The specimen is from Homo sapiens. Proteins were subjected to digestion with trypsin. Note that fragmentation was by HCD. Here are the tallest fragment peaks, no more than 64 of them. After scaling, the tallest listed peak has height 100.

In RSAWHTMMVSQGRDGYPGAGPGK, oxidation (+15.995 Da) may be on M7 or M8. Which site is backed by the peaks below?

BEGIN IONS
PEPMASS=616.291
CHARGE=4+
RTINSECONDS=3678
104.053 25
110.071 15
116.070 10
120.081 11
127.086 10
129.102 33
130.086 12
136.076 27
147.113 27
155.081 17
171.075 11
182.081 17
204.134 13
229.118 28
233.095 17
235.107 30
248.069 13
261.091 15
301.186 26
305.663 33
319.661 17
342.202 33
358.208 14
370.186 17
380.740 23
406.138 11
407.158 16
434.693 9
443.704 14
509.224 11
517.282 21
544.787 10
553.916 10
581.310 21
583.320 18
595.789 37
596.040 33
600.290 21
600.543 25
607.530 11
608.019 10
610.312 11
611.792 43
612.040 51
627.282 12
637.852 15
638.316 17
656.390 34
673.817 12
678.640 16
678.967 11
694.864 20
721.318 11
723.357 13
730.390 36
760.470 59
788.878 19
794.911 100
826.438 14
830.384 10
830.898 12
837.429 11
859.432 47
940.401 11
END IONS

Ion evidence (b7 2+ at 443.704 and y16 2+ at 788.878) fits M7, not M8. It sits on M7: RSAWHTM(+15.99)MVSQGRDGYPGAGPGK.

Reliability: 0.95
Annotation: 104.053 [imm M]; 110.071 [imm H]; 129.102 [y1-H2O]; 130.086 [y1-NH3]; 136.076 [imm Y]; 147.113 [y1]; 204.134 [y2]; 301.186 [y3]; 319.661 [b5 2+]; 358.208 [y4]; 370.186 [b6 2+]; 434.693 [b7-H2O 2+]; 443.704 [b7 2+]; 509.224 [b8 2+]; 553.916 [b14 3+]; 583.320 [y7]; 600.290 [prec-CH4SO 4+]; 600.543 [prec-CH4SO 4+ iso1]; 611.792 [prec-H2O 4+]; 612.040 [prec-NH3 4+]; 627.282 [b16 3+]; 638.316 [b5]; 673.817 [y14 2+]; 678.640 [b18 3+]; 721.318 [b20 3+]; 723.357 [y15 2+]; 788.878 [y16 2+]; 830.384 [b14 2+]